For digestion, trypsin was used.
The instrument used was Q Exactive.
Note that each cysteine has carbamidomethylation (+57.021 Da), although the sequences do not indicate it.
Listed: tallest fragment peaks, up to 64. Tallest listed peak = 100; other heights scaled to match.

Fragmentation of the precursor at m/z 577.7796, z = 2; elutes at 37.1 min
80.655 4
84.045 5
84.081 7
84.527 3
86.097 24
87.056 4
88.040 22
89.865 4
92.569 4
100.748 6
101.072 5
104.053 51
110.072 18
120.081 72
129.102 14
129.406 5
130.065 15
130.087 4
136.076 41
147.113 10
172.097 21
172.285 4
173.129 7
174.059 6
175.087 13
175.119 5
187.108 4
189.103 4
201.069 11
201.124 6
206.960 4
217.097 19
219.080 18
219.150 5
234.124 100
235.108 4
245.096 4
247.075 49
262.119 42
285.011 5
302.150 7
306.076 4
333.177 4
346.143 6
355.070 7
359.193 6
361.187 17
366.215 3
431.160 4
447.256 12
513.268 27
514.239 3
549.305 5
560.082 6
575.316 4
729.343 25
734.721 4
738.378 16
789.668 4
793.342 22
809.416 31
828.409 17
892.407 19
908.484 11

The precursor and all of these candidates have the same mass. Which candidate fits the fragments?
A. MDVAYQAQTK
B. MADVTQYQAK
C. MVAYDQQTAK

Answer: A
The number of matched b and y ions is 8 for A, 2 for B and 4 for C.

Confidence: 99%
Interpreted peaks:
y1 +K: 147.113
y4 +AQT: 447.256
y5 +Q: 575.316
y6 +Y: 738.378
y7 +A: 809.416
y8 +V: 908.484
b2 +MD: 247.075
b3 +V: 346.143
y1-H2O: 129.102
y1-NH3: 130.087
y3-NH3: 359.193
a2: 219.080
imm. Q-NH3: 84.045
imm. K-NH3: 84.081
imm. D: 88.040
imm. Q: 101.072
imm. M: 104.053
imm. Y: 136.076